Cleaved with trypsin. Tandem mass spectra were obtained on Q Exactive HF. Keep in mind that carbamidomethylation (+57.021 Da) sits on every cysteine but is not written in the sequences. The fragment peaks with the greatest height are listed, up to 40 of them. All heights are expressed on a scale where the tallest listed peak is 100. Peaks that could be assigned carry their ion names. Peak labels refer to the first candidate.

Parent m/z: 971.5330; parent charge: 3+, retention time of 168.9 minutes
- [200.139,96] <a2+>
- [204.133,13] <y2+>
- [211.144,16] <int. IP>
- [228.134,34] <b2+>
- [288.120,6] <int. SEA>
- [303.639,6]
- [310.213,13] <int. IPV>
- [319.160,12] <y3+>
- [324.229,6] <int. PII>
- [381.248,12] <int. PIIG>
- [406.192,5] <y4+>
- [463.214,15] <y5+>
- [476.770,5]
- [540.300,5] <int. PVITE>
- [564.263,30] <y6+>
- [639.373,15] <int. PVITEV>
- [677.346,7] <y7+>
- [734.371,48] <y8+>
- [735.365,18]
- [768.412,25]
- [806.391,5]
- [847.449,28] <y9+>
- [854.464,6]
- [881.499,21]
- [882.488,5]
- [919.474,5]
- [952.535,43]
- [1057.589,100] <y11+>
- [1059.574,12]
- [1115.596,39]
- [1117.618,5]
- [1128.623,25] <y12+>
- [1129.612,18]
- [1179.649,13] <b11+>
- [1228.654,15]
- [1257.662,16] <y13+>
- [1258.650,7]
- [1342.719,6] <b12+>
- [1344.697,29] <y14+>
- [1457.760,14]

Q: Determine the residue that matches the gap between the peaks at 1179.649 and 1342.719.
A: The spacing comes out at 163.070. That corresponds to tyrosine (Y), residue mass 163.063.

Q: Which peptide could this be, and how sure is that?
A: NIPVITEVELAYLISEAPIIGITGSN(+0.98)GK
Est. probability: 99%

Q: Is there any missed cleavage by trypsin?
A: There are none.

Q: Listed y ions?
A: y2, y3, y4, y5, y6, y7, y8, y9, y11, y12, y13 and y14.